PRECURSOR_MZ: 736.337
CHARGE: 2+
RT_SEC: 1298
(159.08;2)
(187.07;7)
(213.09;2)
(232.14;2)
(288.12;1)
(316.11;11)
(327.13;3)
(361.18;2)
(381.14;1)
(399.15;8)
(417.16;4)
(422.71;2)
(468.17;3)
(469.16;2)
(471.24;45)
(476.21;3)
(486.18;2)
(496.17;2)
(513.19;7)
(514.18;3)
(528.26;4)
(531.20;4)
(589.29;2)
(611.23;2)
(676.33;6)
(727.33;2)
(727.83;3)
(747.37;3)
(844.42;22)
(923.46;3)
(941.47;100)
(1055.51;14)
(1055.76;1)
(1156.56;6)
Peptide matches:
1. DAETNPPASIDEGR	99%
Chemical formula: C59H94N18O26
Theoretical neutral mass: 1470.6587 Da
Measured neutral mass: 1470.659 Da
Cleavage: one end was not made by the enzyme
Fragment matches: 159.08 -> a2, 187.07 -> b2, 232.14 -> y2, 288.12 -> a3, 316.11 -> b3, 361.18 -> y3, 399.15 -> b4-H2O, 417.16 -> b4, 422.71 -> y8++, 471.24 -> y9++, 476.21 -> y4, 513.19 -> b5-H2O, 514.18 -> b5-NH3, 528.26 -> y10++, 531.20 -> b5, 589.29 -> y5, 611.23 -> b6-NH3, 676.33 -> y6, 727.33 -> parent-H2O++, 727.83 -> parent-NH3++, 747.37 -> y7, 844.42 -> y8, 923.46 -> y9-H2O, 941.47 -> y9, 1055.51 -> y10, 1156.56 -> y11

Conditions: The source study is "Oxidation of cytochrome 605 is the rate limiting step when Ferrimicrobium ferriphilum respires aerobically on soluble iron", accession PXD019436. The specimen is from Ferrimicrobium acidiphilum DSM 19497. Conditions of this sample: strain: DSM 19497; material: cells. The proteins underwent trypsin digestion. Fragmentation was carried out by HCD, with Orbitrap Fusion as the instrument.